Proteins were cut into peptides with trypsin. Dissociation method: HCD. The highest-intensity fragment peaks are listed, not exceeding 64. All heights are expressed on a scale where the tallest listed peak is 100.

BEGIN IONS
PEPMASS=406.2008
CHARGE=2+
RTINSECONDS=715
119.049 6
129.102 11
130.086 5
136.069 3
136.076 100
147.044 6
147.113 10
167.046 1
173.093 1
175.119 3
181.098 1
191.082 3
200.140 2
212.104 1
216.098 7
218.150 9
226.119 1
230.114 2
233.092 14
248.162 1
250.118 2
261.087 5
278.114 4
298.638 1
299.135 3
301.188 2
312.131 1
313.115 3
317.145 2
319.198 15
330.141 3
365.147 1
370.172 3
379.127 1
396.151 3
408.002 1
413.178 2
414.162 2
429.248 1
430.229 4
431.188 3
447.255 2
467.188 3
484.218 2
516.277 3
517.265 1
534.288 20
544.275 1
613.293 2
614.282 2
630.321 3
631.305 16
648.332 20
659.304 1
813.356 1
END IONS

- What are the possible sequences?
  #1 YNSQTAK	confident

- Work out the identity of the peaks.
  147.11 = y1; 218.15 = y2; 319.20 = y3; 447.26 = y4; 534.29 = y5; 648.33 = y6; 278.11 = b2; 365.15 = b3; 129.10 = y1-H2O; 130.09 = y1-NH3; 200.14 = y2-H2O; 301.19 = y3-H2O; 429.25 = y4-H2O; 430.23 = y4-NH3; 516.28 = y5-H2O; 517.27 = y5-NH3; 630.32 = y6-H2O; 631.31 = y6-NH3; 261.09 = b2-NH3; 250.12 = a2; 173.09 = internal TA; 212.10 = internal QT-H2O; 216.10 = internal SQ; 230.11 = internal QT; 299.14 = internal SQT-H2O; 312.13 = internal NSQ-H2O; 317.15 = internal SQT; 330.14 = internal NSQ; 431.19 = internal NSQT; 136.08 = Y immonium